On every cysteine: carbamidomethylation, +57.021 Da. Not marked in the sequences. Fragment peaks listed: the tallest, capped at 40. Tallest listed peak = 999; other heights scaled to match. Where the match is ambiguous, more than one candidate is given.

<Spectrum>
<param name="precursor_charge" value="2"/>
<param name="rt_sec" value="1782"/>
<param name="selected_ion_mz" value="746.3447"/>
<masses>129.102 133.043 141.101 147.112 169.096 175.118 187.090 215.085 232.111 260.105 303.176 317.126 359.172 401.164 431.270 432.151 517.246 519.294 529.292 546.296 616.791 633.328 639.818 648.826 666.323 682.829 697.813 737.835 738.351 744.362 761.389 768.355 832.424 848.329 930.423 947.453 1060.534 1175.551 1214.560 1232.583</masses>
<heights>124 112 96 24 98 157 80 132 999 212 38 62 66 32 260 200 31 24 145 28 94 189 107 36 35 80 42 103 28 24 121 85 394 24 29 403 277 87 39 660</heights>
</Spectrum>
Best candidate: CVGDLDAQSDKQR (prob. 99%)
Mods: only the fixed ones | Elemental formula: C58H98N20O24S | Calculated mass: 1490.6784 Da | Precursor error: -2.4 ppm | Explained intensity: 79% | Backbone bonds with an ion: 12 of 12 | Observed mass: 1490.675 Da | Residues whose order the peaks leave open: none
Fragment assignments:
- 175.118: y1
- 303.176: y2
- 431.270: y3
- 546.296: y4
- 633.328: y5
- 761.389: y6
- 832.424: y7
- 947.453: y8
- 1060.534: y9
- 1175.551: y10
- 1232.583: y11
- 616.791: y11 2+
- 666.323: y12 2+
- 260.105: b2
- 317.126: b3
- 432.151: b4
- 744.362: y6-NH3
- 930.423: y8-NH3
- 1214.560: y11-H2O
- 133.043: a1
- 232.111: a2
- 737.835: p-NH3 2+
- 401.164: int. GDLD

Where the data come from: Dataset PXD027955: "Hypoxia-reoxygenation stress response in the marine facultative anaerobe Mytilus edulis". The biological source of the sample is Mytilus edulis. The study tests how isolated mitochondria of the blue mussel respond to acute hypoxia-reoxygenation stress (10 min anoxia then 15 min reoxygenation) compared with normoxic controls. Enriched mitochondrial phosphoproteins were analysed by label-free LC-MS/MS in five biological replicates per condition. Sample conditions: material: digestive gland mitochondria; extract: phosphoprotein enrichment; treatment: normoxic control. Proteolysis: trypsin. Acquired on Q Exactive.